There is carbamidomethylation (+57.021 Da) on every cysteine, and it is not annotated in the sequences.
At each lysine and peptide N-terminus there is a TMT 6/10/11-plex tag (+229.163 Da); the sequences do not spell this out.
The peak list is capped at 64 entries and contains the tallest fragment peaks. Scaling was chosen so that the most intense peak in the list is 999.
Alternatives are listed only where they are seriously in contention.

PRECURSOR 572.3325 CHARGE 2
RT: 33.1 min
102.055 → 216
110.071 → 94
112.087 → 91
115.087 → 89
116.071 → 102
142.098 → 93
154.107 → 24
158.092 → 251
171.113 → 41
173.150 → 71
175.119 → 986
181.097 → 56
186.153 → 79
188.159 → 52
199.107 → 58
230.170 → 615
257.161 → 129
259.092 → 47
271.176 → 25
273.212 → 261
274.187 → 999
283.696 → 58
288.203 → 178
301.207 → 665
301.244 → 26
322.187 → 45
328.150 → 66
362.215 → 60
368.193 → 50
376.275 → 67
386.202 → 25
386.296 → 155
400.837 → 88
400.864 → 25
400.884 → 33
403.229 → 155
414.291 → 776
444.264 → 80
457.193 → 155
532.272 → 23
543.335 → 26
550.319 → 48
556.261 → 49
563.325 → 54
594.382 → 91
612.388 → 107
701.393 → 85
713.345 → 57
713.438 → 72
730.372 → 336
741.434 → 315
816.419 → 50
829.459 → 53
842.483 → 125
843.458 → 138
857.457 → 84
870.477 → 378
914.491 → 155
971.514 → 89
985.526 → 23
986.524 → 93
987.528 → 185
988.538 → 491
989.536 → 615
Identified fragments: {"y(1)+": 175.119, "y(2)+": 274.187, "y(3)+": 403.229, "y(4)+": 532.272, "y(6)+": 730.372, "y(7)+": 843.458, "b(1)+": 301.207, "b(2)+": 414.291, "b(4)+": 612.388, "b(5)+": 741.434, "b(6)+": 870.477, "y(1)-NH3+": 158.092, "y(2)-NH3+": 257.161, "y(3)-NH3+": 386.202, "y(6)-NH3+": 713.345, "b(4)-H2O+": 594.382, "a(1)+": 273.212, "a(2)+": 386.296, "a(5)+": 713.438, "a(6)+": 842.483, "precursor-H2O++": 563.325, "internal PT-CO": 171.113, "internal PT-H2O": 181.097, "internal PT": 199.107, "internal EE": 259.092, "internal PTE": 328.150, "internal PTEE": 457.193, "internal PTEEV": 556.261, "immonium E": 102.055, "immonium R-NH3": 112.087, "whole tag": 230.170}
Likeliest peptide: ALPTEEVR, probability 99%
Chemical formula: C47[13C]4H87N12[15N]O16; Calculated monoisotopic mass: 1142.6498 Da; Error: +0.5 ppm; Intensity explained: 69%; From protein: GATOR1 complex protein DEPDC5 (Depdc5, A0A8I5YBC5); Taxon: Rattus norvegicus; Precursor neutral mass: 1142.650 Da; Order taken from the database: P3-T4

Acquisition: Species: Rattus norvegicus. Enzyme: trypsin. MS2 spectra: HCD, acquired on Q Exactive.